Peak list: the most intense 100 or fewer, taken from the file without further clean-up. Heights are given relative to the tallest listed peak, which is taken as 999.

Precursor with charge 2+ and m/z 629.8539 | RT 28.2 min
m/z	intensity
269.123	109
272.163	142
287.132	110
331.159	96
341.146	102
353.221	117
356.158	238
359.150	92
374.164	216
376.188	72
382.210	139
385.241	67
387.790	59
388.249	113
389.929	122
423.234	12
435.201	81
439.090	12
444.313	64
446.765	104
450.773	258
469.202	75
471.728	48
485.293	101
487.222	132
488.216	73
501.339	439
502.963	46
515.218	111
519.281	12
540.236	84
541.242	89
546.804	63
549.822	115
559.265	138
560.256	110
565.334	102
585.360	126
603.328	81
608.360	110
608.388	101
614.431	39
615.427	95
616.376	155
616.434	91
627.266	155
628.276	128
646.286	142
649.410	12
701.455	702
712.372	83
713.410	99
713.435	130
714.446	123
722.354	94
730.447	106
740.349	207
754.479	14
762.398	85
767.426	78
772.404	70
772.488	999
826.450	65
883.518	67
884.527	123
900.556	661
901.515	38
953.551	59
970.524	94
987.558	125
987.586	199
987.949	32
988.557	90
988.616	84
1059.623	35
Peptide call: (+42.01)-ASASQASLLLQK
Match confidence: very high
Theoretical neutral mass: 1257.6929 Da | Mass error: +0.3 ppm | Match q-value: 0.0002 | Precursor neutral mass: 1257.693 Da | Residues the ladder does not order: A1-A3, L10-K12
Explained peaks: [(388.249, "y(3)"), (501.339, "y(4)"), (614.431, "y(5)"), (701.455, "y(6)"), (772.488, "y(7)"), (900.556, "y(8)"), (450.773, "y(8) 2+"), (987.586, "y(9)"), (359.150, "b(4)"), (487.222, "b(5)"), (754.479, "y(7)-H2O"), (883.518, "y(8)-NH3"), (485.293, "y(9)-H2O 2+"), (341.146, "b(4)-H2O"), (469.202, "b(5)-H2O"), (540.236, "b(6)-H2O"), (627.266, "b(7)-H2O"), (740.349, "b(8)-H2O"), (331.159, "a(4)"), (374.164, "int(SASQ)"), (385.241, "int(ASLL)")]

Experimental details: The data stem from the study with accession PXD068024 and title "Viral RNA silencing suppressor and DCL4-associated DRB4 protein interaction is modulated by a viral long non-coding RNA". The sample material stems from Nicotiana benthamiana. Sample conditions: material: leaf; treatment: TurboID-EYFP-p14 (bait); extract: streptavidin enrichment of biotinylated proteins; dose: 200 µM biotin; time: 40 h post-infiltration plus 6 h biotin; method: timsTOF Pro 2, DDA. Digestion was done with trypsin.